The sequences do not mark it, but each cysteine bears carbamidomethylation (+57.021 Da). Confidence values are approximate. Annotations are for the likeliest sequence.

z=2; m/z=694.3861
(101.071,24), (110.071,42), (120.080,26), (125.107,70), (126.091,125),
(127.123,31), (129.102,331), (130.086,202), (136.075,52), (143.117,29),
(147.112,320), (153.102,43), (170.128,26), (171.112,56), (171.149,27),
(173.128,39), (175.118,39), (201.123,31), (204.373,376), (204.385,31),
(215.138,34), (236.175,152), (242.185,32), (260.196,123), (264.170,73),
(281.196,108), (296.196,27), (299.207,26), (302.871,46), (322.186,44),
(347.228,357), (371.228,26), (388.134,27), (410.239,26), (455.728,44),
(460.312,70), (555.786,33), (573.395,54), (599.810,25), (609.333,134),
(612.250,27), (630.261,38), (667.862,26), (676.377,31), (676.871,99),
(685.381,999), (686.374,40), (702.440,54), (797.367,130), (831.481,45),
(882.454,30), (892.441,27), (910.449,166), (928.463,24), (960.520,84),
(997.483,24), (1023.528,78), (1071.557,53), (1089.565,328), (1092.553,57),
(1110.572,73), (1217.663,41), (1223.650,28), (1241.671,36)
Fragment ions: 129.102 -> y1-H2O; 130.086 -> y1-NH3; 143.117 -> a1; 147.112 -> y1; 171.112 -> b1; 173.128 -> int. IS-CO; 201.123 -> int. IS; 242.185 -> y2-H2O; 260.196 -> y2; 281.196 -> b2-H2O; 299.207 -> b2; 347.228 -> y3; 388.134 -> int. EEE; 410.239 -> b3-H2O; 455.728 -> b7-H2O++; 460.312 -> y4; 555.786 -> b9-H2O++; 573.395 -> y5; 609.333 -> y10++; 685.381 -> parent-H2O++; 702.440 -> y6; 797.367 -> b6-H2O; 831.481 -> y7; 910.449 -> b7-H2O; 928.463 -> b7; 960.520 -> y8; 1023.528 -> b8-H2O; 1071.557 -> y9-H2O; 1089.565 -> y9; 1110.572 -> b9-H2O; 1217.663 -> y10; 1223.650 -> b10-H2O
Peptide call: [+42.0106]-KKEEEELISLK, 0.90
Elemental formula: C61H106N14O22
Monoisotopic mass: 1386.7606 Da
Bond coverage: 10 of 10
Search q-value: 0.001
Neutral mass: 1386.758 Da
Residues the ladder does not order: none

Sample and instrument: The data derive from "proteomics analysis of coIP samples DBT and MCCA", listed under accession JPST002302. organism=Mus musculus. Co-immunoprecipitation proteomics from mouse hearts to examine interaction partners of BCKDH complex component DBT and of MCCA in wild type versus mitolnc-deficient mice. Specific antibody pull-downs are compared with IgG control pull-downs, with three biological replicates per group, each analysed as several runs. Conditions of this sample: genotype: wild type; treatment: anti-MCCA antibody pull-down. Digest: trypsin. These are HCD spectra acquired on Q Exactive.